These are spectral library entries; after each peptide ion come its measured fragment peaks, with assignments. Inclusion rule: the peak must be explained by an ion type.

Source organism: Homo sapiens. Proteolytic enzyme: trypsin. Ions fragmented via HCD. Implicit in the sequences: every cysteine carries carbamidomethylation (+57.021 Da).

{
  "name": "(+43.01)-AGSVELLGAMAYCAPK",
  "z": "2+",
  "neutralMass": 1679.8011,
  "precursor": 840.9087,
  "peaks": [[129.1023,24,"y1-H2O"],[136.0761,15,"imm. Y"],[147.1129,10,"y1"],[229.1187,18,"VE internal"],[241.0936,68,"b3-H2O"],[244.1653,75,"y2"],[259.1038,42,"b3"],[315.2034,38,"y3"],[331.1454,14,"GAMA internal"],[340.1612,61,"b4-H2O"],[358.1721,56,"b4"],[373.1713,31,"GSVE internal"],[395.1383,14,"AYC internal"],[429.2359,10,"SVEL internal"],[456.2090,19,"y8 2+"],[475.2359,25,"y4"],[487.2136,100,"b5"],[600.3036,28,"b6"],[638.3007,26,"y5"],[709.3381,26,"y6"],[968.4319,58,"y9"],[1081.5192,37,"y10"]]
}
Est. probability: 0.99

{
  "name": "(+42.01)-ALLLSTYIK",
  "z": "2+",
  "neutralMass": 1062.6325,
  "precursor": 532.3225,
  "peaks": [[129.1023,11,"y1-H2O"],[130.0865,8,"y1-NH3"],[136.0759,21,"imm. Y"],[147.1129,20,"y1"],[199.1441,100,"a2"],[199.1796,9,"LL-CO internal"],[209.1301,5,"b2-H2O"],[227.1390,54,"b2"],[227.1772,8,"LL internal"],[260.1976,16,"y2"],[265.1210,4,"TY internal"],[277.1546,3,"YI internal"],[340.2240,13,"b3"],[352.1519,10,"STY internal"],[423.2613,9,"y3"],[465.2327,11,"LSTY internal"],[524.3155,7,"y4"],[611.3395,39,"y5"],[724.4246,57,"y6"],[837.5061,67,"y7"],[950.5871,9,"y8"]]
}
Est. probability: 0.99